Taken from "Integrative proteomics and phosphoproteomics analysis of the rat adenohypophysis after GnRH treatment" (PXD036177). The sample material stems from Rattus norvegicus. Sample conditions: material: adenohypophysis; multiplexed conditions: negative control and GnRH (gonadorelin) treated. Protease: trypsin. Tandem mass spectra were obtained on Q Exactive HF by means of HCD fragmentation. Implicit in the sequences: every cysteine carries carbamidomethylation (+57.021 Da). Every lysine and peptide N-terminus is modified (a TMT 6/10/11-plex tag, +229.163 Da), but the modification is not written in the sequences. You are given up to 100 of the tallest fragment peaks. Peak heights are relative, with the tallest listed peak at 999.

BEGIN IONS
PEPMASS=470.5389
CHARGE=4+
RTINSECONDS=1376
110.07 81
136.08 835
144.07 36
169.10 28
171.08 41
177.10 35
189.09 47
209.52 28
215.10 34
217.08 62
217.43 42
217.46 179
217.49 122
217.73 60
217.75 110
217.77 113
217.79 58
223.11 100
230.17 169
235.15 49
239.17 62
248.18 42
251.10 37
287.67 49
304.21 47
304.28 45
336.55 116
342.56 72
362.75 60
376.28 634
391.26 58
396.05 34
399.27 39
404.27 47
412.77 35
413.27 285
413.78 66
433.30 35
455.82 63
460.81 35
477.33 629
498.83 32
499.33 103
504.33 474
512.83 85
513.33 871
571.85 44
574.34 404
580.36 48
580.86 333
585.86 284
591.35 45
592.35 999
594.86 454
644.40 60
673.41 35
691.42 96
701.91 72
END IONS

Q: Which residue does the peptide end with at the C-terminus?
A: Residue: lysine (K).

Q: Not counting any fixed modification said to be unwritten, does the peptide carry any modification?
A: No reportable modification.

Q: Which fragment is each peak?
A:
- 110.07: immonium H
- 136.08: immonium Y
- 189.09: internal DT-CO
- 215.10: internal VD
- 217.08: internal DT
- 223.11: internal SY-CO
- 230.17: cleaved tag
- 239.17: y2 2+
- 251.10: internal SY
- 287.67: y3-H2O 2+
- 342.56: b5 3+
- 362.75: b2 2+
- 376.28: y1
- 404.27: b3-H2O 2+
- 413.27: b3 2+
- 460.81: b4-H2O 2+
- 477.33: y2
- 504.33: b5-H2O 2+
- 513.33: b5 2+
- 574.34: y3-H2O
- 585.86: b6-H2O 2+
- 592.35: y3
- 594.86: b6 2+
- 644.40: b7 2+
- 673.41: y4-H2O
- 691.42: y4
- 701.91: b8 2+

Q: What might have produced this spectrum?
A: KHTLSYVDTK, probability 99%

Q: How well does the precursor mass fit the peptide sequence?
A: That is an error of +4.3 ppm, since the calculated m/z is 470.5369.